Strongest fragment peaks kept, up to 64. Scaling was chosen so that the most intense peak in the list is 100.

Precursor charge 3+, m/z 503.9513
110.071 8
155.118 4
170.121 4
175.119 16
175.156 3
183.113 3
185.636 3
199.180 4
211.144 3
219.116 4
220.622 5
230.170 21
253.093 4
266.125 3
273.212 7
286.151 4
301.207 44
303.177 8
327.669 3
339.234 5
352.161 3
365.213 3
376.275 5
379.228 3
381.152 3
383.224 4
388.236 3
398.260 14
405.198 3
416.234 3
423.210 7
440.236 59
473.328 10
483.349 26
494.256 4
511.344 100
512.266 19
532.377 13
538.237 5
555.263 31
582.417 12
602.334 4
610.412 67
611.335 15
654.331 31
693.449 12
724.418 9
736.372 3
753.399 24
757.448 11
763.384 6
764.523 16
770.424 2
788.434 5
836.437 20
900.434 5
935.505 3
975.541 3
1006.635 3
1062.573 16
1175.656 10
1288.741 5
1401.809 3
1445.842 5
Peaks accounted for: 511.344 (b3); 610.412 (b4); 440.236 (y3); 301.207 (b1); 555.263 (y4); 654.331 (y5); 483.349 (a3); 753.399 (y6); 230.170 (tag ion); 836.437 (y7-CH4SO); 175.119 (y1); 398.260 (b2); 693.449 (b5-CH4SO); 582.417 (a4); 757.448 (b5); 110.071 (immonium H); 303.177 (y2); 273.212 (a1); 423.210 (y3-NH3); 538.237 (y4-NH3); 220.622 (y3++); 900.434 (y7); 286.151 (y2-NH3); 253.093 (int(DH)); 266.125 (int(HQ)); 211.144 (int(PL)); 935.505 (y8-CH4SO); 352.161 (int(VDH)); 327.669 (y5++); 381.152 (int(DHQ)); 736.372 (y6-NH3)
Candidate: [TMT6plex]-APLVM[Oxidation]VVDHQR
Probability: 0.99
Share of listed intensity explained: 74%
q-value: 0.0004
Stretches of unproven order: none

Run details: Enzyme used for proteolysis: trypsin. Instrument | Orbitrap Fusion Lumos.